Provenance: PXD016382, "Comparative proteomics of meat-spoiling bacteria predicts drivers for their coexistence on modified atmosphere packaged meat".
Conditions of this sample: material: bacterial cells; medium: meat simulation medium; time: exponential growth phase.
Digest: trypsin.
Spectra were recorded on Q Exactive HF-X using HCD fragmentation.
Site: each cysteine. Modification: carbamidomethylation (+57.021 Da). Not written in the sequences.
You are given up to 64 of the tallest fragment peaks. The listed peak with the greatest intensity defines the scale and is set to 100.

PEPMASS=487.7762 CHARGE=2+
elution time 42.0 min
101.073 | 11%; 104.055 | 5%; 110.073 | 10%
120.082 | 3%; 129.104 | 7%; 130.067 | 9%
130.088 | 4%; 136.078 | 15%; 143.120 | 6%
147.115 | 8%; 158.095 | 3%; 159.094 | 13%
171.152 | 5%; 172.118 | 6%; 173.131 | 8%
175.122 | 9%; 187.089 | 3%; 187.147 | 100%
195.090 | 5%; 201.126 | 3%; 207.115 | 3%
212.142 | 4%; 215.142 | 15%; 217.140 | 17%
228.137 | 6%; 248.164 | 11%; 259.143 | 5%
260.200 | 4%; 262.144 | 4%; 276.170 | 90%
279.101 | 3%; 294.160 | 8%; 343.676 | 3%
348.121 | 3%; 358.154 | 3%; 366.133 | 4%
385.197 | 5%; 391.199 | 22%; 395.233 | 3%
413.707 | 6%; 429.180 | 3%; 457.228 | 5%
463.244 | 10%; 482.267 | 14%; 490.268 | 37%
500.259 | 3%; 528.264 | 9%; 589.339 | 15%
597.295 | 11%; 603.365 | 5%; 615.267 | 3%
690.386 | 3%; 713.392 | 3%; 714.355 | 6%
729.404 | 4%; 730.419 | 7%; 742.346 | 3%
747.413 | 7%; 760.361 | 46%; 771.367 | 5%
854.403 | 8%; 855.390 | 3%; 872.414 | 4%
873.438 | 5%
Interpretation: MIQNDILK (prob. 0.90)
Modified residues: none; Monoisotopic mass: 973.5267 Da; Precursor error: +11.5 ppm; Intensity explained: 8%; Organism: Carnobacterium maltaromaticum; Stretches of unproven order: M1-I2, Q3-I6
Peak assignments: 104.055 immonium M, 129.104 y1-H2O, 130.088 y1-NH3, 147.115 y1, 217.140 a2, 260.200 y2, 713.392 y6-NH3, 730.419 y6